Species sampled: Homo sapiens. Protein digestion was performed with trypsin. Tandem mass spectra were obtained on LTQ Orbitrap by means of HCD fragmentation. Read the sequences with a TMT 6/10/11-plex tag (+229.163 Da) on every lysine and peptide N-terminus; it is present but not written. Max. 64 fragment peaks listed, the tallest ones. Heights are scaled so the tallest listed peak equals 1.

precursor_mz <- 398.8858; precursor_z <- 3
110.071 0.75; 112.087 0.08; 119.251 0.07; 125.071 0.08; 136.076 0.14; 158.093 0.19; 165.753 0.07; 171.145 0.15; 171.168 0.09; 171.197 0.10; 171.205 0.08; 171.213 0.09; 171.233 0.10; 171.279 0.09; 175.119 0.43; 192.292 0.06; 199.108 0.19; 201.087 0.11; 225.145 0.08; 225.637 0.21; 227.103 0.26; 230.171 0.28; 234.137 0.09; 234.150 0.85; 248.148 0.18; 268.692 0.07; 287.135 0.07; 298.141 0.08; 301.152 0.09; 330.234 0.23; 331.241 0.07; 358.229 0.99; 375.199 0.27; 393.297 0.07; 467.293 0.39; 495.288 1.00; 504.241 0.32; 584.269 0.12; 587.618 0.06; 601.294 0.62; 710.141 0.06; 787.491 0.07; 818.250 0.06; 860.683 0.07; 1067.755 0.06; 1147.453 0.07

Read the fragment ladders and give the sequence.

The precursor m/z of 398.8858 at charge 3+ translates to a neutral mass of 1193.636 Da.

y ladder from the C-terminus, baseline water + proton = 19.018:
y1 175.119: +156.101 = R
y3 375.199: +200.080 = a gap, perhaps A + E, or C + P
y4 504.241: +129.042 = E
y5 601.294: +97.053 = P
From the last y ion up to MH+: 593.35 = a stretch that the mass alone does not identify

b ladder as read from the N-terminus, with a proton (1.007) as the base:
b1 358.229: +357.222 = Q with the terminal +229.16
b2 495.288: +137.059 = H

Joining the ladders at b 495.288 and y 601.294: 99.07 = V

These steps get as far as QHVPE[200.080 Da]R, leaving the gaps open.

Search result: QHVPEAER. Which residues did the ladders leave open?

- AE: calculated 200.080, observed 200.080
Whole peptide: calculated 1193.636 Da, measured 1193.636.

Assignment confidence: confident
Fragment matches:
175.119 y1+
375.199 y3+
504.241 y4+
601.294 y5+
301.152 y5++
358.229 b1+
495.288 b2+
248.148 b2++
158.093 y1-NH3+
287.135 y2-NH3+
584.269 y5-NH3+
330.234 a1+
467.293 a2+
199.108 internal-PE-CO
201.087 internal-EA
227.103 internal-PE
298.141 internal-PEA
110.071 H immonium
112.087 R-NH3 immonium
230.171 whole tag